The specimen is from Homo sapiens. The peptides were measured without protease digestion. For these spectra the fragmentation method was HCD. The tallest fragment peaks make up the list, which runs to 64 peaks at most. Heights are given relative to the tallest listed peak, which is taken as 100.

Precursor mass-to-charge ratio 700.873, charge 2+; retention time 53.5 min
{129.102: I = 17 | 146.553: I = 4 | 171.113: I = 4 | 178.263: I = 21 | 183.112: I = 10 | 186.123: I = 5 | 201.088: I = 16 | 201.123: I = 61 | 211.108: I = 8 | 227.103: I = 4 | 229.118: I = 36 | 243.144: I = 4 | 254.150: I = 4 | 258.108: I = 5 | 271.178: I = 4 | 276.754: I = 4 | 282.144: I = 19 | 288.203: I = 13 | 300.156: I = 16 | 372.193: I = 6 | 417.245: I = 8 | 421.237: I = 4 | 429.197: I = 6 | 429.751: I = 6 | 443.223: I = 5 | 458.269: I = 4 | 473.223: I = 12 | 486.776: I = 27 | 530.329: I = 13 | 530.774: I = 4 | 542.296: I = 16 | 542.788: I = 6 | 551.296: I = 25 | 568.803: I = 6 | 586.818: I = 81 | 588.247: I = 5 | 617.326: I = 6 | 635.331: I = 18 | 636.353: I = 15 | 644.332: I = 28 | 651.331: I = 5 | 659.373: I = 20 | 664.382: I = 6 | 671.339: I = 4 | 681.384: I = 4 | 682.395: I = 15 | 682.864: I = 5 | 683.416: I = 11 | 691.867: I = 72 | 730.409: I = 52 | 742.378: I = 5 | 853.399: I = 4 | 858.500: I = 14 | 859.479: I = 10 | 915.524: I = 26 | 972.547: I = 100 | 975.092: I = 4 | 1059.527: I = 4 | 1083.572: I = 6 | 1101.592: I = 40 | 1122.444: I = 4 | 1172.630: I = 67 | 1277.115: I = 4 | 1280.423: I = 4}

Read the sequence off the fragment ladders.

Converting the precursor at m/z 700.873 (2+) to neutral mass gives 1399.731 Da.

From the C-terminus, the y series, with water plus one proton (19.018) as its origin:
y2 288.203: +269.185 = tentatively L/I + R, order unknown
y3 417.245: +129.042 = E
y4 530.329: +113.084 = L/I
y5 659.373: +129.044 = E
y6 730.409: +71.036 = A
y7 858.500: +128.091 = K
y8 915.524: +57.024 = G
y9 972.547: +57.023 = G
y10 1101.592: +129.045 = E
y11 1172.630: +71.038 = A
Subtract the last y ion from the whole peptide (MH+): 228.11 = tentatively D + L/I, or E + V, or M + P, order unknown

The b ions, taken from the N-terminus, build up from a proton (1.007):
b2 229.118: +228.111 = tentatively D + L/I, or E + V, or M + P, order unknown
b3 300.156: +71.038 = A
b4 429.197: +129.041 = E
b 671.339: +242.142 = tentatively E + L/I, or K + N, order unknown
b 742.378: +71.039 = A

The steps fix <gap 228.111>AEGGKAELE<gap 269.185>, where a mass stands for residues that they leave open. Leu and Ile weigh the same, so both are written L.

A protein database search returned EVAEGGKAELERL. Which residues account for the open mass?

EV accounts for the 228.111 gap (calc. 228.111).
RL accounts for the 269.185 gap (calc. 269.185).
Peptide mass: 1399.731 Da (calculated).

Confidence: 0.99
Peaks accounted for: 171.113 = int. VA | 186.123 = int. GK | 201.088 = int. AE | 201.123 = a2+ | 211.108 = b2-H2O+ | 229.118 = b2+ | 243.144 = int. GGK | 258.108 = int. AEG | 271.178 = y2-NH3+ | 282.144 = b3-H2O+ | 288.203 = y2+ | 300.156 = b3+ | 417.245 = y3+ | 421.237 = y7-NH3++ | 429.197 = b4+ | 429.751 = y7++ | 458.269 = y8++ | 486.776 = y9++ | 530.329 = y4+ | 542.296 = y10-H2O++ | 542.788 = y10-NH3++ | 551.296 = y10++ | 586.818 = y11++ | 635.331 = b12++ | 636.353 = y12++ | 659.373 = y5+ | 671.339 = b7+ | 691.867 = precursor-H2O++ | 730.409 = y6+ | 742.378 = b8+ | 853.399 = b9-H2O+ | 858.500 = y7+ | 915.524 = y8+ | 972.547 = y9+ | 1083.572 = y10-H2O+ | 1101.592 = y10+ | 1172.630 = y11+